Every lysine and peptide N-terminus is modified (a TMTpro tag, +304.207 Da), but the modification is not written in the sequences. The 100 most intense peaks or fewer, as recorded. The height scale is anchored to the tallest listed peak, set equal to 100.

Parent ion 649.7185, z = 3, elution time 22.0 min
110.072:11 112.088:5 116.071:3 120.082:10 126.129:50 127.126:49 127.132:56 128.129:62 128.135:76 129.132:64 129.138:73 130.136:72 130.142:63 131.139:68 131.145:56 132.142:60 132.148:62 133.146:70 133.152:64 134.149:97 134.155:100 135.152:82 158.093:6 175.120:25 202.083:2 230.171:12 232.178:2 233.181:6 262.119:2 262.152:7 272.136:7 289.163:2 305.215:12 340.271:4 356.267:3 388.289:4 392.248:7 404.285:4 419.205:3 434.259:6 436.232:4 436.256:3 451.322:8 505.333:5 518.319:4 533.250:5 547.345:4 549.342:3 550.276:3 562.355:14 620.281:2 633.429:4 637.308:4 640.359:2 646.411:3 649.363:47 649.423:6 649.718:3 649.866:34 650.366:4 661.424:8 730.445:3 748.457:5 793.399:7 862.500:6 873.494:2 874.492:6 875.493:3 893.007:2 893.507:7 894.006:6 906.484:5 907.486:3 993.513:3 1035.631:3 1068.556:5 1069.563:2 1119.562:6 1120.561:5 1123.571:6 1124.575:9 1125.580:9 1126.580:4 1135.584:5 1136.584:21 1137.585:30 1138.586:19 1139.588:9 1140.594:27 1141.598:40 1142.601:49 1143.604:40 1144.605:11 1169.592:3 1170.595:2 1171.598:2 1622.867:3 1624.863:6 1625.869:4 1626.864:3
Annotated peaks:
y1 +R	175.120
y2 +S	262.152
y6	1035.631
y6(2+)	518.319
b1 +E	434.259
b2 +L	547.345
b7	1140.594
y1-NH3	158.093
b7-NH3	1123.571
p(3+)	649.718
internal KLS	633.429
immonium H	110.072
immonium R-NH3	112.088
intact tag	305.215
tag reporter	126.129
tag reporter	127.126
tag reporter	127.132
tag reporter	128.129
tag reporter	128.135
tag reporter	129.132
tag reporter	129.138
tag reporter	130.136
tag reporter	130.142
tag reporter	131.139
tag reporter	131.145
tag reporter	132.142
tag reporter	132.148
tag reporter	133.146
tag reporter	133.152
tag reporter	134.149
tag reporter	134.155
tag reporter	135.152
Proposed sequence: ELHLDNNKLSR
Confidence in the match: near certain, 99%
Not ruled out: none
Modified residues: only the fixed ones
Theoretical neutral mass: 1946.1195 Da
Precursor error: +7.3 ppm
Share of listed intensity explained: 70%
Backbone bonds with an ion: 6 of 10
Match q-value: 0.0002
Protein: Biglycan (Bgn, P28653)
Residues: 282-292

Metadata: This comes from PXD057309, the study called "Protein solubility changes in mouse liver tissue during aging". The material is from Mus musculus. Recorded for this sample: run type: fraction series; material: liver; fraction: 48. The digesting enzyme was trypsin. Instrument used: Orbitrap Exploris 480. Fragmentation used: HCD.